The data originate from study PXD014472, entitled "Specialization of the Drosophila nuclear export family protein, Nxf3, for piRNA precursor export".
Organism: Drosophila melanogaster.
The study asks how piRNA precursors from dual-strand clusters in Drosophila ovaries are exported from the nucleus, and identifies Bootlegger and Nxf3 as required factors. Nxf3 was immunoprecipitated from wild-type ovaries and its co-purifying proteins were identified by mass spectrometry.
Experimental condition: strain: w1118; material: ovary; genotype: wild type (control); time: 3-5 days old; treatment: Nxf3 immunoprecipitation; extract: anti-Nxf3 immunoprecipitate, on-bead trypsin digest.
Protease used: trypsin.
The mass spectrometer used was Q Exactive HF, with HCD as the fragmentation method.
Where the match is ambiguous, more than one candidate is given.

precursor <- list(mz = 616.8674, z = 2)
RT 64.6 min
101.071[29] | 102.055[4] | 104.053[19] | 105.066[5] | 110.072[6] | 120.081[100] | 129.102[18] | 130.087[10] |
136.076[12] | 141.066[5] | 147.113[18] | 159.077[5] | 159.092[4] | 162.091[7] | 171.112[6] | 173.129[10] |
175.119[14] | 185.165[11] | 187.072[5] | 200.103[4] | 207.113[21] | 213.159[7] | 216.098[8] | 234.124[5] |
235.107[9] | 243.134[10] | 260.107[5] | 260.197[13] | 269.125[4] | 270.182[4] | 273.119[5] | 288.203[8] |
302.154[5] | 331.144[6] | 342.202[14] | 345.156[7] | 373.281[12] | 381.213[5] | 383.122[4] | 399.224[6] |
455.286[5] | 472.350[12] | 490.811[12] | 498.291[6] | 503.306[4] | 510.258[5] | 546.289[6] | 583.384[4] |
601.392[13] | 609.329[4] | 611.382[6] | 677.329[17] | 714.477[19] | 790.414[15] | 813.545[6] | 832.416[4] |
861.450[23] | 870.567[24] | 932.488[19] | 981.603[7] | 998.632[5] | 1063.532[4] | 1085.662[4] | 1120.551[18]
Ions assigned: 147.113 = y1 +K | 260.197 = y2 +L | 373.281 = y3 +L | 472.350 = y4 +V | 601.392 = y5 +E | 714.477 = y6 +L | 813.545 = y7 +V | 870.567 = y8 +G | 998.632 = y9 +Q | 1085.662 = y10 +S | 235.107 = b2 +FS | 129.102 = y1-H2O | 130.087 = y1-NH3 | 583.384 = y5-H2O | 981.603 = y9-NH3 | 490.811 = y9-H2O^2 | 345.156 = b3-H2O | 207.113 = a2 | 185.165 = internal-VL-CO | 213.159 = internal-VL | 216.098 = internal-SQ | 243.134 = internal-LE | 270.182 = internal-GVL | 273.119 = internal-SQG | 342.202 = internal-VLE | 399.224 = internal-GVLE | 455.286 = internal-LEVL | 101.071 = imm. Q | 102.055 = imm. E | 120.081 = imm. F
Plausible peptides: {"FSQGVLEVLLK": "99%"}
Elemental formula: C58H97N13O16; Monoisotopic mass: 1231.7176 Da; Precursor mass error: +2.1 ppm; Bond coverage: 10 of 10; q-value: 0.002; From protein: GH01576p (msk, Q86NK4); Species: Drosophila melanogaster; Precursor neutral mass: 1231.720 Da; Specificity: one end was not made by the enzyme; Residues whose order the peaks leave open: none